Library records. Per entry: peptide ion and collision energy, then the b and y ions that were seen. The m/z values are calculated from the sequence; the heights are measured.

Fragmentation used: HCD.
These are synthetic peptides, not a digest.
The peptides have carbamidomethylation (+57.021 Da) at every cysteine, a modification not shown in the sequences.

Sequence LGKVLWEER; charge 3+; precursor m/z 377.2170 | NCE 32
171.113	42	b2
175.119	765	y1
299.208	117	b3
304.162	882	y2
310.145	10	y4++
398.276	306	b4
433.204	793	y3
480.269	33	y7++
511.360	94	b5
619.283	915	y4
732.367	999	y5
831.436	763	y6

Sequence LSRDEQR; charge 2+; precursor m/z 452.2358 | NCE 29
175.119	614	y1
201.123	85	b2
303.178	999	y2
432.220	368	y3
472.251	387	b4
547.247	242	y4
601.294	772	b5
729.353	489	b6

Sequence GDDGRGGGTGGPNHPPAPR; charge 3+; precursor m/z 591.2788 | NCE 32
269.161	303	y5++
272.172	13	y2
337.690	54	y6++
343.209	15	y3
440.262	259	y4
443.238	53	y8++
471.749	41	y9++
537.314	999	y5
549.732	13	b13++
618.261	316	b14++
636.316	20	y14++
666.787	24	b15++
674.373	53	y6
750.832	61	b17++
773.317	14	b9
788.416	19	y7
830.339	48	b10
887.360	123	b11
1098.456	234	b13
1235.515	78	b14

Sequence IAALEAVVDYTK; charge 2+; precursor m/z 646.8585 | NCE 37
147.113	73	y1
185.128	999	b2
248.160	173	y2
256.166	571	b3
362.697	2	y6++
369.250	16	b4
411.224	266	y3
498.292	8	b5
526.251	253	y4
569.329	7	b6
625.319	217	y5
668.398	1	b7
724.388	103	y6
795.425	172	y7
924.467	142	y8
1037.551	53	y9
1108.589	60	y10
1179.626	32	y11

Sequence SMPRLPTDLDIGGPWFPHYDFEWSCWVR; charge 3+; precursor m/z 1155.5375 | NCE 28
175.119	202	y1
219.080	32	b2
274.187	38	y2
460.267	51	y3
472.234	113	b4
563.782	59	b10++
585.318	115	b5
620.297	94	y4
648.834	24	b12++
677.345	101	b13++
707.329	201	y5
725.872	128	b14++
783.418	54	b7
792.838	456	y11++
818.911	127	b15++
841.364	999	y12++
892.445	100	b16++
893.409	328	y6
898.445	521	b8
914.899	200	y13++
940.972	28	b17++
1009.501	190	b18++
1011.529	111	b9
1022.451	179	y7
1056.465	148	y15++
1084.975	73	y16++
1091.033	106	b19++
1113.486	102	y17++
1126.556	666	b10
1148.546	128	b20++
1169.520	347	y8
1170.028	221	y18++
1222.081	28	b21++
1239.640	206	b11
1284.084	126	y20++
1284.547	527	y9
1286.602	142	b22++
1296.662	213	b12
1353.683	521	b13
1440.647	41	y23++
1447.610	519	y10
1584.669	146	y11
1636.815	156	b15
1681.722	710	y12
1783.884	304	b16
1828.790	58	y13